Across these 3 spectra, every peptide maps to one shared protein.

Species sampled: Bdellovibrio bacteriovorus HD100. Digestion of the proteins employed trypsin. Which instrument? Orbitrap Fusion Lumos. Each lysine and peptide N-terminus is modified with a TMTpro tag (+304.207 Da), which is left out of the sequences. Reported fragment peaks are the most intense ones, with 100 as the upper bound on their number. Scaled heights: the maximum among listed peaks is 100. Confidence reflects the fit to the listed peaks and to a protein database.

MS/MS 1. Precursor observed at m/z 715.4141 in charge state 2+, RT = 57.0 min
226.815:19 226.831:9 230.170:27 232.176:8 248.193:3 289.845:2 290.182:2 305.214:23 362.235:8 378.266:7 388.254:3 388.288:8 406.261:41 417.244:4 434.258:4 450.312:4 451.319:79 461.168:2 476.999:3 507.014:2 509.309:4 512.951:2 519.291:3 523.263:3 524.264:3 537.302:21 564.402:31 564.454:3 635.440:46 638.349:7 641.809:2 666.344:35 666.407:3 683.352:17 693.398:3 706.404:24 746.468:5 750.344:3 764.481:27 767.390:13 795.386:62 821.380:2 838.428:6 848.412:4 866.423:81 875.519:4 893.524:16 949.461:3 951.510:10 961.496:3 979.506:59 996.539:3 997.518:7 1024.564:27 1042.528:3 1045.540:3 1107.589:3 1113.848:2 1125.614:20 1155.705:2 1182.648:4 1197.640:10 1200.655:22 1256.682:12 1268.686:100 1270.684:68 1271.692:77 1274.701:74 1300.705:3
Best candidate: TMEEALK
Est. probability: 99%
Peak annotations:
intact tag	305.214
a1	378.266
b1	406.261
y1	451.319
int MEEA	461.168
a2	509.309
b2-H2O	519.291
b2	537.302
y2	564.402
y3	635.440
a3	638.349
b3	666.344
p-H2O 2+	706.404
y4-H2O	746.468
y4	764.481
a4	767.390
b4	795.386
a5	838.428
b5-H2O	848.412
b5	866.423
y5-H2O	875.519
y5	893.524
a6	951.510
b6-H2O	961.496
b6	979.506
y6	1024.564

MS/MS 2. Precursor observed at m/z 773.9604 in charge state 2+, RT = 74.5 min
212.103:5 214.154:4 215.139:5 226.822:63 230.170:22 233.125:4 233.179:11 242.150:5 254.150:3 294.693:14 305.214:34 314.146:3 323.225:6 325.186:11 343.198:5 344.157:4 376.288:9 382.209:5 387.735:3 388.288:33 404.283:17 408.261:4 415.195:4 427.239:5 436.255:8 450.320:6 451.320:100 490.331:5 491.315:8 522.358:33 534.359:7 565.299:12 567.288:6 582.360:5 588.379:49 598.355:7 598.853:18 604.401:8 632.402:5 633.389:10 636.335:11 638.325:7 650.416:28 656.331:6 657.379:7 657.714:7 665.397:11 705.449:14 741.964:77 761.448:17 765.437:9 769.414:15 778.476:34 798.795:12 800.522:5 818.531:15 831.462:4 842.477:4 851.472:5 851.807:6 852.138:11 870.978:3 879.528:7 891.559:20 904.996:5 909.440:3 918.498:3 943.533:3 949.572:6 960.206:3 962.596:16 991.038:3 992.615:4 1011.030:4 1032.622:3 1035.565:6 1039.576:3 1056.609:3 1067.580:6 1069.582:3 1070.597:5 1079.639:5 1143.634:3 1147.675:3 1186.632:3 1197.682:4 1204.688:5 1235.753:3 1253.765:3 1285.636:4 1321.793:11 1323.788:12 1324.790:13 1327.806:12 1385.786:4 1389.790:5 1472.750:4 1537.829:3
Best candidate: VSLTLMM[+15.9949]K
Est. probability: 95%
Peak annotations:
intact tag	305.214
a1	376.288
b1	404.283
y1	451.320
b2	491.315
y2-CH4SO	534.359
y2	598.355
b3	604.401
y3-CH4SO	665.397
b4	705.449
p-CH4SO 2+	741.964
b5-H2O	800.522
b5	818.531
y4	842.477
y5-CH4SO	879.528
y5	943.533
b6	949.572
y6-CH4SO	992.615
y6-NH3	1039.576
y6	1056.609
y7-CH4SO	1079.639
y7	1143.634

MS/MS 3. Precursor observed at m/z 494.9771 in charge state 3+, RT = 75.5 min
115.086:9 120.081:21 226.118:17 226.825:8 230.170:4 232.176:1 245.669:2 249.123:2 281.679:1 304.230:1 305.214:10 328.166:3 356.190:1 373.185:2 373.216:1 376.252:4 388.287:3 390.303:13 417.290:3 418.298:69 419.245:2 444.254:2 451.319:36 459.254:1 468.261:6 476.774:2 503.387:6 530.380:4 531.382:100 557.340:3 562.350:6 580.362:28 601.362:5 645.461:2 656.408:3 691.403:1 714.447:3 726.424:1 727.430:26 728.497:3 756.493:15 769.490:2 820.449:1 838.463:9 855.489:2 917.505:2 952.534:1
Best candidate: IIPQFEK
Est. probability: 99%
Peak annotations:
Imm-F	120.081
int PQ	226.118
y2-H2O 2+	281.679
intact tag	305.214
int PQF	373.185
a1	390.303
b1	418.298
y4-H2O 2+	419.245
y1	451.319
y5-NH3 2+	468.261
y5 2+	476.774
a2	503.387
b2	531.382
y2-H2O	562.350
y2	580.362
y3	727.430
a4	728.497
b4	756.493
y4-NH3	838.463
y4	855.489
y5	952.534

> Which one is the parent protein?
Peptidase, M16 family (Bd1078, Q6MNZ4).

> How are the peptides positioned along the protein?
VSLTLMMK (71-78), TMEEALK (361-367), IIPQFEK (458-464).

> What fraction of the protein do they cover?
The protein has 473 residues and they cover 22 of them (5%).